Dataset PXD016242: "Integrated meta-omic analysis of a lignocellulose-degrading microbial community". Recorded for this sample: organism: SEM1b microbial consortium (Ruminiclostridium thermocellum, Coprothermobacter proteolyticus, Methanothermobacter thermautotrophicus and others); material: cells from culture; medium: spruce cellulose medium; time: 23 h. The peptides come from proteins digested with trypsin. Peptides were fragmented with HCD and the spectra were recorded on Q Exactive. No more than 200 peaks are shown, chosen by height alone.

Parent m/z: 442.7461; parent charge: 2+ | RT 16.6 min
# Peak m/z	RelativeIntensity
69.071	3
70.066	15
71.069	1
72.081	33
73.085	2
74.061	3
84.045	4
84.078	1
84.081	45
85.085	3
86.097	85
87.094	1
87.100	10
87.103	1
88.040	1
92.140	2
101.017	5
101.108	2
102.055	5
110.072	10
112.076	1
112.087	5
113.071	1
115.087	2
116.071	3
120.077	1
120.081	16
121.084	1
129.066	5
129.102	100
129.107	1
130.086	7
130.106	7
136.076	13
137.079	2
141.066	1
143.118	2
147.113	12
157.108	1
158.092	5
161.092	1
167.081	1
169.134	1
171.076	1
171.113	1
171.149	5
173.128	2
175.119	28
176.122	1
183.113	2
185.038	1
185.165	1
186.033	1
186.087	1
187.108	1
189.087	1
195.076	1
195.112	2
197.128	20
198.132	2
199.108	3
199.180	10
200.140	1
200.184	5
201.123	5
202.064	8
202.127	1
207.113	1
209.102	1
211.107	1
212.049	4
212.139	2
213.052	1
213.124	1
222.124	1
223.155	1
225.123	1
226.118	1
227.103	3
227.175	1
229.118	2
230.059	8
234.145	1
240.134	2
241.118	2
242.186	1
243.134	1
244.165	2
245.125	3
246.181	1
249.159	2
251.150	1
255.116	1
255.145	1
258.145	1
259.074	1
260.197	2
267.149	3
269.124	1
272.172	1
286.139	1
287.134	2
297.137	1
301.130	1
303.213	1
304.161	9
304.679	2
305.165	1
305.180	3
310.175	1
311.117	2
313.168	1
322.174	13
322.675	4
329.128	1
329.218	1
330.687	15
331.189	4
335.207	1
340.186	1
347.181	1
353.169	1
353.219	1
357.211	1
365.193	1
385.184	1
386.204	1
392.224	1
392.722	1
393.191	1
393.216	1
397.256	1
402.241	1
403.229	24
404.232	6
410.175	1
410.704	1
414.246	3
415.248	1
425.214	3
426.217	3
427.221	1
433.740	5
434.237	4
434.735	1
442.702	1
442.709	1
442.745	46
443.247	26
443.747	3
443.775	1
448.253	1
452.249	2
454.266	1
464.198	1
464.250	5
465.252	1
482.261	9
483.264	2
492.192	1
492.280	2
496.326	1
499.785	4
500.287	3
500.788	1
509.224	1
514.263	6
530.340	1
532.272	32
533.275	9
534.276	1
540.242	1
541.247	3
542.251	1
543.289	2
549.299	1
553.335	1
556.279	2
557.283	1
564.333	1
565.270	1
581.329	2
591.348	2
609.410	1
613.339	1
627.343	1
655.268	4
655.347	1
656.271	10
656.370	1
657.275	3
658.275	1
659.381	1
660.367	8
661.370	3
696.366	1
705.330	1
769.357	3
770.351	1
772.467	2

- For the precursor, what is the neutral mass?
  883.478 Da; that is (m/z − 1.00728) times 2.

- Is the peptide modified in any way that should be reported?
  Yes, the peptide is modified: cyclisation to pyroglutamate on the N-terminus.

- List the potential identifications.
  [-17.0265]-QIKEVER
Chance of being right: 99%

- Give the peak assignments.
  - 72.081: imm V
- 73.085: imm V 13C
- 84.045: a1
- 84.081: imm K-NH3
- 85.085: imm K-NH3 13C
- 86.097: imm L/I
- 87.100: imm L/I 13C
- 101.108: imm K
- 102.055: imm E
- 112.087: imm R-NH3
- 157.108: y1-H2O
- 158.092: y1-NH3
- 175.119: y1
- 176.122: y1 13C
- 197.128: a2
- 198.132: a2 13C
- 201.123: internal-EV-CO
- 202.127: internal-EV-CO 13C
- 207.113: b2-H2O
- 211.107: internal-EV-H2O
- 225.123: b2
- 229.118: internal-EV
- 240.134: internal-KE-H2O
- 242.186: internal-IK
- 258.145: internal-KE
- 287.134: y2-NH3
- 304.161: y2
- 305.165: y2 13C
- 322.174: y5-NH3++
- 322.675: y5-NH3++ 13C
- 330.687: y5++
- 331.189: y5++ 13C
- 335.207: b3-H2O
- 353.219: b3
- 357.211: internal-KEV
- 386.204: y3-NH3
- 403.229: y3
- 404.232: y3 13C
- 433.740: prec-H2O++
- 442.745: prec++
- 443.247: prec++ 13C
- 443.747: prec++ 13C2
- 454.266: a4
- 464.250: b4-H2O
- 465.252: b4-H2O 13C
- 482.261: b4
- 483.264: b4 13C
- 514.263: y4-H2O
- 532.272: y4
- 533.275: y4 13C
- 534.276: y4 13C2
- 553.335: a5
- 581.329: b5
- 660.367: y5
- 661.370: y5 13C

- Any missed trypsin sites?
  Number missed: 1, directly after K3.

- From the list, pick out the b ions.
  b2, b3, b4 and b5.